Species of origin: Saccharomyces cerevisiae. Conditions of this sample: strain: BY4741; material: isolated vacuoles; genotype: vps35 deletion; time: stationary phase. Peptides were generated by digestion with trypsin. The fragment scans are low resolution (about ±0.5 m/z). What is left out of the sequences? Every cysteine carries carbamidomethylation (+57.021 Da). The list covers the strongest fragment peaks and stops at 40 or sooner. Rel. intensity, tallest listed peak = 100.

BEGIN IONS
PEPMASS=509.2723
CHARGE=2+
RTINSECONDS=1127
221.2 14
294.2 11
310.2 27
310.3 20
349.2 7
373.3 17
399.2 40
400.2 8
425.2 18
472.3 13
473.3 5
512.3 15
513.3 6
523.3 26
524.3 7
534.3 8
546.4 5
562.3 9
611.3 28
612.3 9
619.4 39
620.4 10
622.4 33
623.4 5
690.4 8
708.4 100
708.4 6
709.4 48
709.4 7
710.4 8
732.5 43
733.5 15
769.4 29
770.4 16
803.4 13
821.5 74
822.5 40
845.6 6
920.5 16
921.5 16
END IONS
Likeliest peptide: PVLPWDYK
Estimated confidence: almost certain, 99%
PTMs: none
Calculated monoisotopic mass: 1016.5331 Da
Explained intensity: 40%
Protein match: Ino eighty subunit 4 (IES4, Q08561)
Taxon: Saccharomyces cerevisiae
Precursor neutral mass: 1016.530 Da
Peak labels: 425.2 = y3; 611.3 = y4; 708.4 = y5; 821.5 = y6; 920.5 = y7; 803.4 = y6-H2O; 310.2 = y2 or b3; 690.4 = b6-H2O or y5-H2O; 612.3 = y4 isotope; 822.5 = y6 isotope